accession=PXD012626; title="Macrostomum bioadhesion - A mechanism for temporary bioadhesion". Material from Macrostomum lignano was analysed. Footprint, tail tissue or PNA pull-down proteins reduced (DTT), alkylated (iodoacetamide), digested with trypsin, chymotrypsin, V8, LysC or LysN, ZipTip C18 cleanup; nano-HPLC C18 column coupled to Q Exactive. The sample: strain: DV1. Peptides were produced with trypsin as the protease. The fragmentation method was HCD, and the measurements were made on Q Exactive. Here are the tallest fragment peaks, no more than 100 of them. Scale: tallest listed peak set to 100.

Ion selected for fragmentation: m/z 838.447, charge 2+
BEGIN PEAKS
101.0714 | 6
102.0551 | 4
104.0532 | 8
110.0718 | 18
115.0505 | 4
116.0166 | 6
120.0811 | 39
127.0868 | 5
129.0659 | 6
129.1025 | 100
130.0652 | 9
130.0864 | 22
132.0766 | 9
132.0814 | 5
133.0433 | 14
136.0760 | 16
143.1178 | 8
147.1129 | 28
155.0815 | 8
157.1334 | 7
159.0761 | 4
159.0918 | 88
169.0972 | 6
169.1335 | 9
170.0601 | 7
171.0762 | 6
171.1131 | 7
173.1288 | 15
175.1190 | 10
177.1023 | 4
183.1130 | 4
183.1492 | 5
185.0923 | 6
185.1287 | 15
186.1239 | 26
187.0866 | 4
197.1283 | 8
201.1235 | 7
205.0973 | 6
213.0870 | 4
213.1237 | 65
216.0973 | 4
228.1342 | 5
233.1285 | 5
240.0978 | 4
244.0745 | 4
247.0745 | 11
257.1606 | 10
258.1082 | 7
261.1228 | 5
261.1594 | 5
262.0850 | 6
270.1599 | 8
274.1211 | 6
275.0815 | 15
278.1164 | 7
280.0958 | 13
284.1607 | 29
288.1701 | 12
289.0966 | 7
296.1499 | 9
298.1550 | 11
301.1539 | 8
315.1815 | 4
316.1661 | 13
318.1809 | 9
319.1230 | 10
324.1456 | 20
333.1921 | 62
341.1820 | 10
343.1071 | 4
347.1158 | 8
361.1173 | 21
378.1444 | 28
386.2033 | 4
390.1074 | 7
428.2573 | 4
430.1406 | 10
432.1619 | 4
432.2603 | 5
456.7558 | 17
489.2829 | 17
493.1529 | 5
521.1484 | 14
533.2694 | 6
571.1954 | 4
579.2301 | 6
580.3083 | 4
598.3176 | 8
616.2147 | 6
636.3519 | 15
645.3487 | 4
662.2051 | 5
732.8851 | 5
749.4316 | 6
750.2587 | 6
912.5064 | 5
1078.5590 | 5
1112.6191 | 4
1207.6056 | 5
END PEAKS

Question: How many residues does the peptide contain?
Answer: The peptide is 15 residues long.

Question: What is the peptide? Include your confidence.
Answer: (ac)-AVAGKENSQLFGVWK 0.99

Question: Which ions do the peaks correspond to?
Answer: {"Imm-Q": 101.0714, "Imm-E": 102.0551, "Imm-F": 120.0811, "y1-18": 129.1025, "y1-17": 130.0864, "y1": 147.1129, "Imm-W": 159.0918, "a2": 185.1287, "b2": 213.1237, "internal VAG": 228.1342, "internal AGK": 257.1606, "b3": 284.1607, "y2-18": 315.1815, "y2-17": 316.1661, "internal LFG": 318.1809, "y2": 333.1921, "b4": 341.1820, "internal AGKE": 386.2033, "y3": 432.2603, "y4": 489.2829, "b6-18": 580.3083, "b6": 598.3176, "y5": 636.3519, "y6": 749.4316, "y9": 1078.5590, "y10": 1207.6056}

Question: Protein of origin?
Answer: Uncharacterized protein (BOX15_Mlig009395g1, A0A267DNC3), residues 2 to 16.